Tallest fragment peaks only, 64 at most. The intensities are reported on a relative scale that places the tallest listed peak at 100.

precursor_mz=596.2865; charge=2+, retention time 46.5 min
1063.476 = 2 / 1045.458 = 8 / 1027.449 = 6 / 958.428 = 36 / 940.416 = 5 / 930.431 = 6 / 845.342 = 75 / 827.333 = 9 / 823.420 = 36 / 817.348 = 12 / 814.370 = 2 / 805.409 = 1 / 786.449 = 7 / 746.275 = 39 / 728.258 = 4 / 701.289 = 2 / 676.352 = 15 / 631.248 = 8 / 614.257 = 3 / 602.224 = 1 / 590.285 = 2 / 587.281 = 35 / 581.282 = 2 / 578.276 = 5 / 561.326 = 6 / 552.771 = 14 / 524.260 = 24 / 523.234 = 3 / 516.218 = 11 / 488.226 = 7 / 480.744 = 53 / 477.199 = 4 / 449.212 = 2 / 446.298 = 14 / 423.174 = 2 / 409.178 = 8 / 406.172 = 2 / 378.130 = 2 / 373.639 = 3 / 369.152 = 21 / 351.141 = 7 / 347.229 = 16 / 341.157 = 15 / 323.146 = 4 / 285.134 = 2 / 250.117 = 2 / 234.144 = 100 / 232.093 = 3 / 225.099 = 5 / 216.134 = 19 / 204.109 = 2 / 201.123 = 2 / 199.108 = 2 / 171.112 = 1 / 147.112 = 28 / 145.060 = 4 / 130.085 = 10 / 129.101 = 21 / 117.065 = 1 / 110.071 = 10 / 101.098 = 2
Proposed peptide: SGSHFDDVISK, confident
Formula: C51H78N14O19; Calculated mass: 1190.5568 Da; Mass error: +1.4 ppm; Protein: F-BAR domain-containing protein (HPBE_LOCUS9834, A0A3P7ZEG5); Position in protein: 443-453; Neutral mass: 1190.558 Da
Peak labels:
1063.476 = 2 = unknown / 1045.458 = 8 = b10 / 1027.449 = 6 = b10-H2O / 958.428 = 36 = b9 / 940.416 = 5 = b9-H2O / 930.431 = 6 = a9 / 845.342 = 75 = b8 / 827.333 = 9 = b8-H2O / 823.420 = 36 = y7 / 817.348 = 12 = a8 / 814.370 = 2 = unknown / 805.409 = 1 = y7-H2O / 786.449 = 7 = unknown / 746.275 = 39 = b7 / 728.258 = 4 = b7-H2O / 701.289 = 2 = unknown / 676.352 = 15 = y6 / 631.248 = 8 = b6 / 614.257 = 3 = unknown / 602.224 = 1 = unknown / 590.285 = 2 = unknown / 587.281 = 35 = p-H2O^2 / 581.282 = 2 = unknown / 578.276 = 5 = unknown / 561.326 = 6 = y5 / 552.771 = 14 = y10^2 / 524.260 = 24 = y9^2 / 523.234 = 3 = b10^2 / 516.218 = 11 = b5 / 488.226 = 7 = a5 / 480.744 = 53 = y8^2 / 477.199 = 4 = int FDDV / 449.212 = 2 = unknown / 446.298 = 14 = y4 / 423.174 = 2 = b8^2 / 409.178 = 8 = unknown / 406.172 = 2 = unknown / 378.130 = 2 = int FDD / 373.639 = 3 = b7^2 / 369.152 = 21 = b4 / 351.141 = 7 = b4-H2O / 347.229 = 16 = y3 / 341.157 = 15 = a4 / 323.146 = 4 = unknown / 285.134 = 2 = int HF / 250.117 = 2 = unknown / 234.144 = 100 = y2 / 232.093 = 3 = b3 / 225.099 = 5 = int SH / 216.134 = 19 = y2-H2O / 204.109 = 2 = unknown / 201.123 = 2 = int IS / 199.108 = 2 = unknown / 171.112 = 1 = unknown / 147.112 = 28 = y1 / 145.060 = 4 = b2 / 130.085 = 10 = y1-NH3 / 129.101 = 21 = y1-H2O / 117.065 = 1 = a2 / 110.071 = 10 = imm(H) / 101.098 = 2 = unknown

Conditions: The sample originates from Heligmosomoides polygyrus bakeri. L4 larvae collected 6 days post infection, cultured in vitro by sex; excretory-secretory proteins trypsin digested; LC-MS/MS on LTQ Orbitrap Elite (HCD); Mascot search against NCBInr Nematoda. The peptides result from digestion with trypsin. Mass spectrometer: LTQ Orbitrap Elite.